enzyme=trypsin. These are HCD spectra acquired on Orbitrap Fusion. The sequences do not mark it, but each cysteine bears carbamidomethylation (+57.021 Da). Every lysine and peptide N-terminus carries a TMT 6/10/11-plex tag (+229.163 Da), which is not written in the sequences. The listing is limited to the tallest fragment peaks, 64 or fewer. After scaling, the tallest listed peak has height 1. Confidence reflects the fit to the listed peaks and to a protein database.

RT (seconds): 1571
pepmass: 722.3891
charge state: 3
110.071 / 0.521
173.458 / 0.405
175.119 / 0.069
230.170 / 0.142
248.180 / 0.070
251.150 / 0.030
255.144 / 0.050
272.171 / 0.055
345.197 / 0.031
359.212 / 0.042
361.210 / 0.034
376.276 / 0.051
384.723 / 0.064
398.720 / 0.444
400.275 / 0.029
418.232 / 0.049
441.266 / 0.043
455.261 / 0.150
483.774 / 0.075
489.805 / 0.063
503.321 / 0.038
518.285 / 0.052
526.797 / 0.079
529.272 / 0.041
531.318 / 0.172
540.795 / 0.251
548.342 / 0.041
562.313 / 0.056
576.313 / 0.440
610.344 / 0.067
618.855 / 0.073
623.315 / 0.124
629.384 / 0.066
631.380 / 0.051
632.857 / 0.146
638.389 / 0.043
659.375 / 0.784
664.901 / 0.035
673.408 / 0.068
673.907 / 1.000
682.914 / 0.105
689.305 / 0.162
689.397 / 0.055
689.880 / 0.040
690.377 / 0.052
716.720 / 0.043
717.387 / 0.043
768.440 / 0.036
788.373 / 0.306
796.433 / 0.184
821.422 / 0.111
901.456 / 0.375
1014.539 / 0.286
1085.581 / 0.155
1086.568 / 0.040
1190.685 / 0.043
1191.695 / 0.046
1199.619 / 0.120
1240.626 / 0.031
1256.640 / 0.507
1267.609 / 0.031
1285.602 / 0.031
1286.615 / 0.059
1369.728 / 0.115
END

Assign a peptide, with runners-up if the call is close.
MGIQHLGNALLVCEQPR - 99%

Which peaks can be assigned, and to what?
110.071 imm(H)
175.119 y1
230.170 whole tag
251.150 HL internal
255.144 y2-NH3
272.171 y2
361.210 b1
398.720 b5 2+
418.232 b2
455.261 b6 2+
483.774 b7 2+
503.321 a3
529.272 y4
531.318 b3
540.795 b8 2+
576.313 b9 2+
631.380 a4
632.857 b10 2+
659.375 b4
689.305 y5
689.397 b11 2+
716.720 prec-NH3 3+
768.440 a5
788.373 y6
796.433 b5
901.456 y7
1014.539 y8
1085.581 y9
1199.619 y10
1256.640 y11
1369.728 y12

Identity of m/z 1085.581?
What appears at m/z 1085.581 is y9, namely the last 9 residues (ALLVCEQPR), charge 1+.

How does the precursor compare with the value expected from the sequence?
Since the calculated m/z is 722.3889, the error works out to +0.3 ppm.

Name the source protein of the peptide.
TOMM20-like protein 1 (TOMM20L, Q6UXN7), residues 92 to 108.